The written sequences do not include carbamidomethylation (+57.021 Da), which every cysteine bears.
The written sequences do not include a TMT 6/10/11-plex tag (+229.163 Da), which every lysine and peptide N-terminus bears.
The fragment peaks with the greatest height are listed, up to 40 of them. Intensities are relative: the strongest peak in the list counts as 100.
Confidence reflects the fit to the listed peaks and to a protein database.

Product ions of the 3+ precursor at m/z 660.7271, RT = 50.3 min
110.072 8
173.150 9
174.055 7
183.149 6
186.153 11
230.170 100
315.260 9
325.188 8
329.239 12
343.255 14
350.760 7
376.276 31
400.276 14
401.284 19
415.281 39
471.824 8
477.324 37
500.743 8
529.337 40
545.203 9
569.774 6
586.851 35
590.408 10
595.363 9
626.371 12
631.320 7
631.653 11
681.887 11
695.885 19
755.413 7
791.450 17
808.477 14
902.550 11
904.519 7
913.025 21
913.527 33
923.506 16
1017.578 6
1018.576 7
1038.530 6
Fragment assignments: 376.28 y1 | 477.32 y2 | 590.41 y3 | 808.48 y4 | 923.51 y5 | 1038.53 y6 | 343.26 b1 | 350.76 b2 2+ | 415.28 b3 2+ | 471.82 b4 2+ | 529.34 b5 2+ | 586.85 b6 2+ | 695.89 b7 2+ | 791.45 y4-NH3 | 315.26 a1 | 230.17 cleaved tag
Candidate sequences:
- LKELDDW(diox)LTK, probability 90%
Modified residues: dioxidation on W7
Formula: C82[13C]12H153N16[15N]3O26
Precursor error: +2.4 ppm
Explained intensity: 61%
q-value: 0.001
Source protein: Dystrophin (Dmd, P11531)
Location: 459-468
Precursor neutral mass: 1979.159 Da

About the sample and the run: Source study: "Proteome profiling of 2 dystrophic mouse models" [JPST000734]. The sample originates from Mus musculus. Conditions of this sample: strain: C57BL/6 background; material: tibialis anterior muscle; health: mixed: healthy and Duchenne muscular dystrophy models; time: 16 weeks of age; multiplexed genotypes: wild type, mdx, mdx52 (3 mice each); fraction: IEF fraction 60. Protease for the digest: trypsin. Tandem mass spectra were obtained on Q Exactive by means of HCD fragmentation.